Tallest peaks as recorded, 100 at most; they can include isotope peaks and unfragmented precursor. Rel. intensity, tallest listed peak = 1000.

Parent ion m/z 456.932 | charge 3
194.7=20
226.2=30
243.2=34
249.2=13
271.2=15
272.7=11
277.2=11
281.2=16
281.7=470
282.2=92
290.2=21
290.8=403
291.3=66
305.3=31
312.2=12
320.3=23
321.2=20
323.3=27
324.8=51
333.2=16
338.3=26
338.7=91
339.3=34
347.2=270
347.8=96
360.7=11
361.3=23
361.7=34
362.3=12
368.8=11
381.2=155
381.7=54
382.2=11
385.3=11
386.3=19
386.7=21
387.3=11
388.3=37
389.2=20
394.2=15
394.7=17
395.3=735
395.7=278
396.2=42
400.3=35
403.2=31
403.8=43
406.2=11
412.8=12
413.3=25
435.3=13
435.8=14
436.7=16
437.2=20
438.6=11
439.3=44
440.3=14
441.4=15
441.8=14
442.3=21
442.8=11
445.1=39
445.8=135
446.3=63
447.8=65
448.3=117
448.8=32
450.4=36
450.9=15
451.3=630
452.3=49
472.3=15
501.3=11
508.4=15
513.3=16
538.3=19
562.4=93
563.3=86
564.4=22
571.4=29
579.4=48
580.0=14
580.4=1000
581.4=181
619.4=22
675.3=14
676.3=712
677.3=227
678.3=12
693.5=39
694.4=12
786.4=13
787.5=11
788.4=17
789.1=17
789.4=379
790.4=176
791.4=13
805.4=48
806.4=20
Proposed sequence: [+304.2071]-WANNAGK[+304.2071] (98%)
Share of listed intensity explained: 34%; Bonds covered: 4 of 6; Protein's organism: Homo sapiens; Neutral mass: 1367.774 Da; Residues whose order the peaks leave open: W1-A2, A5-G6
Peak annotations:
b2 2+ 281.7
y4 2+ 347.2
b4 2+ 395.7
y1 451.3
y1 M+1 452.3
b2 or y3-NH3 562.4
y3 579.4
b3 676.3
b3 M+1 677.3
y4 693.5
y4 M+1 694.4

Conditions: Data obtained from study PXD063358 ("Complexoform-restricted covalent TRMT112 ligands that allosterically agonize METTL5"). Origin (species): Homo sapiens. Sample details: strain: Ramos; material: cells; extract: streptavidin enrichment of probe-labelled proteins (protein-directed ABPP); method: TMT multiplex, MS3, Orbitrap; multiplexed conditions: DMSO or competitors FWG-1A, FWG-1B, FWG-2A, FWG-2B (50 µM, 3 h) followed by alkyne probes FWG-3A, FWG-3B, FWG-4A, FWG-4B (10 µM, 1 h); fraction: 05. Protease used: trypsin. The experiment used CID for fragmentation. Fragment masses are of low resolution, good to about 0.5 m/z.